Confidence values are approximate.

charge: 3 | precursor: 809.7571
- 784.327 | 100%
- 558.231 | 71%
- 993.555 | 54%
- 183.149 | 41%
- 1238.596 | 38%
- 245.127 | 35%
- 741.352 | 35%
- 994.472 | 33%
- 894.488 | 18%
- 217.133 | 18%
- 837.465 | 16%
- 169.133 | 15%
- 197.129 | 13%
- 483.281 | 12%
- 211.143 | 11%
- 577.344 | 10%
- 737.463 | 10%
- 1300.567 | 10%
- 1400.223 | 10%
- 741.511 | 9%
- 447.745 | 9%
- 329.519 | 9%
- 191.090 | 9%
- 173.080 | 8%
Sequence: AVVHGILM(+15.99)GVPVPFPIPEPD(-18.01)GC(+57.02)K
Estimated probability: 40%
Precursor neutral mass: 2426.249 Da
Explained peaks:
169.133	int(VP-CO)
183.149	int(PI-CO)
197.129	int(VP)
211.143	int(PI)
217.133	int(PF-CO)
245.127	int(PF)
447.745	b9++
558.231	y5
577.344	b6
784.327	y7
837.465	b8
894.488	b9
993.555	b10
994.472	y9
1238.596	y11

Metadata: Origin (species): Homo sapiens. Conditions of this sample: material: cerebrospinal fluid. Cleavage enzyme: trypsin. Instrument of acquisition: Q Exactive. Peaks come from MaxQuant's processed lists, in which most multiply charged fragments are given as 1+.